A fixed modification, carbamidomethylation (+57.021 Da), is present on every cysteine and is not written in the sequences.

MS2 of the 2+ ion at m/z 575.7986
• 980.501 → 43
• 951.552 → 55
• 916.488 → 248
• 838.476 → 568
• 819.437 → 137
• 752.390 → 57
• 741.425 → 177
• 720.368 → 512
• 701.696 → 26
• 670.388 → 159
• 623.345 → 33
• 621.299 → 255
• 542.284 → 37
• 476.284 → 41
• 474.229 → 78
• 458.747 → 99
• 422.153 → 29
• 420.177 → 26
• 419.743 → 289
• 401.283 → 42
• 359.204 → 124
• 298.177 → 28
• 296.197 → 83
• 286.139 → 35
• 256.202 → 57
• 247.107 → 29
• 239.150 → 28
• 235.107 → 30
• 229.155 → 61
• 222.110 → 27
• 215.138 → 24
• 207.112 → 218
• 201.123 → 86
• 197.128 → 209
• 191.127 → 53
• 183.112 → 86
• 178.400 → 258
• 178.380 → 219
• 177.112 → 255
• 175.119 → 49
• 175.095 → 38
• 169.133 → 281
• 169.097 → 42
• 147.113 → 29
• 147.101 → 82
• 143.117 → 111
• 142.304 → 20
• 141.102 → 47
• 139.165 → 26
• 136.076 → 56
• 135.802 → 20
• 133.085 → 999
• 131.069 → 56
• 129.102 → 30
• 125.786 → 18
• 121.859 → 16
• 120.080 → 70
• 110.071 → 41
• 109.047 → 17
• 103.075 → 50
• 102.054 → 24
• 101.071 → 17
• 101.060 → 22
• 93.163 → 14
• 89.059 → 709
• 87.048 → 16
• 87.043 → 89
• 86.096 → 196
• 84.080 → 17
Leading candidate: SFPVVFDSPR, 99%
Formula: C54H79N13O15 | Share of listed intensity explained: 24% | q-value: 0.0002 | Protein: Protein-arginine deiminase type-1 (PADI1, Q9ULC6) | Organism: Homo sapiens | Precursor neutral mass: 1149.583 Da | Order not fixed by the main ion series: S1-F2, S8-P9
Peaks accounted for: {"720.368": "y6", "621.299": "y5", "916.488": "y8", "207.112": "a2", "819.437": "y7", "359.204": "y3", "458.747": "y8(2+)", "296.197": "int PVV", "474.229": "y4", "120.080": "imm. F", "175.119": "y1", "235.107": "b2"}

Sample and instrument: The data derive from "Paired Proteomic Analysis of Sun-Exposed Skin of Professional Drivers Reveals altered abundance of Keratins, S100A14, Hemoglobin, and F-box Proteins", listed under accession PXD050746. Taxon: Homo sapiens. Proteolytic enzyme: trypsin. Run on Orbitrap Fusion Lumos, fragmented with HCD.